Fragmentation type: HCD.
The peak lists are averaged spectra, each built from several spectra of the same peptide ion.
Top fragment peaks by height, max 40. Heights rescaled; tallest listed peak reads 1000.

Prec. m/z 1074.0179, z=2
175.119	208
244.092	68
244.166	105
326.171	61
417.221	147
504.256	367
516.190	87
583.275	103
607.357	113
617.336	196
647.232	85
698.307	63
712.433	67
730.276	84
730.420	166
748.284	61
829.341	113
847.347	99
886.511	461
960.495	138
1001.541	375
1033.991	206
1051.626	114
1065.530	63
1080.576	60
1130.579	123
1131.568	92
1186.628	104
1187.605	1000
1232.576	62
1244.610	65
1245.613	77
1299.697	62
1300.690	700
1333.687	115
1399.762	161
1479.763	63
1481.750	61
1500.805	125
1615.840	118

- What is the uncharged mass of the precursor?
  2146.021 Da, from (m/z − 1.00728) × 2.

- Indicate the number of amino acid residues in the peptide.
  A total of 21 residues.

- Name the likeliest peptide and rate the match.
  MDN[Deamidated]GLDTVIGEN[Deamidated]GVLLSGGQR
P(correct): 99%
Other candidates: none close

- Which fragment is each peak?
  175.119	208 [y1]
244.092	68 [unassigned]
244.166	105 [unassigned]
326.171	61 [unassigned]
417.221	147 [y4]
504.256	367 [y5]
516.190	87 [unassigned]
583.275	103 [unassigned]
607.357	113 [unassigned]
617.336	196 [y6]
647.232	85 [b6]
698.307	63 [unassigned]
712.433	67 [unassigned]
730.276	84 [b7-H2O]
730.420	166 [y7]
748.284	61 [b7]
829.341	113 [b8-H2O]
847.347	99 [b8]
886.511	461 [y9]
960.495	138 [unassigned]
1001.541	375 [y10]
1033.991	206 [unassigned]
1051.626	114 [unassigned]
1065.530	63 [unassigned]
1080.576	60 [unassigned]
1130.579	123 [y11]
1131.568	92 [y11 iso1]
1186.628	104 [unassigned]
1187.605	1000 [y12]
1232.576	62 [unassigned]
1244.610	65 [unassigned]
1245.613	77 [unassigned]
1299.697	62 [unassigned]
1300.690	700 [y13]
1333.687	115 [unassigned]
1399.762	161 [y14]
1479.763	63 [unassigned]
1481.750	61 [unassigned]
1500.805	125 [y15]
1615.840	118 [y16]

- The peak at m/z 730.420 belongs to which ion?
  That's y7 at m/z 730.420, in other words the last 7 residues (LLSGGQR), charge 1+.

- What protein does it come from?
  ATP-dependent lipid A-core flippase (msbA, P60752), residues 466 to 486.